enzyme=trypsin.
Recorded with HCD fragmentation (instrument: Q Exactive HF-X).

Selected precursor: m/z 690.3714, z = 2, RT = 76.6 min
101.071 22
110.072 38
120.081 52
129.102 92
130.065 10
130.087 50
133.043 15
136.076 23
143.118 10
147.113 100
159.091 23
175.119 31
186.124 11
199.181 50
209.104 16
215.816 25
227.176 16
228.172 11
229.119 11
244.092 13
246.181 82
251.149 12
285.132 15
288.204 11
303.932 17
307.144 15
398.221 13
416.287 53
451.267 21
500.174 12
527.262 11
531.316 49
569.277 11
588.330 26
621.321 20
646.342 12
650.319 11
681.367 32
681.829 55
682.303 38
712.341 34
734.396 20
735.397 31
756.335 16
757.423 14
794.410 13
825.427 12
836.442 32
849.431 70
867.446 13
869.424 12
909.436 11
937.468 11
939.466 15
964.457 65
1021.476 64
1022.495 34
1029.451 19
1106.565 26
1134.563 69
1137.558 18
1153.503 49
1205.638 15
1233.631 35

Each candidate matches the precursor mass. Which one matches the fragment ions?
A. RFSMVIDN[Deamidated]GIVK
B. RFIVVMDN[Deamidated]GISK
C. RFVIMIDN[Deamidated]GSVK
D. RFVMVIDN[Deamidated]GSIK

It's A: RFSMVIDN[Deamidated]GIVK.

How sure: 99%
Annotated peaks: y1 at 147.113; y1-H2O at 129.102; y2 at 246.181; b7 at 849.431; b10 at 1134.563; b8 at 964.457; b9 at 1021.476; y4 at 416.287; Imm-F at 120.081; y1-NH3 at 130.087; y5 at 531.316; b11 at 1233.631; prec-H2O++ at 681.367; a10 at 1106.565; b5 at 621.321; b6 at 734.396; a11 at 1205.638; y6 at 646.342; internal ID at 229.119; y2-H2O at 228.172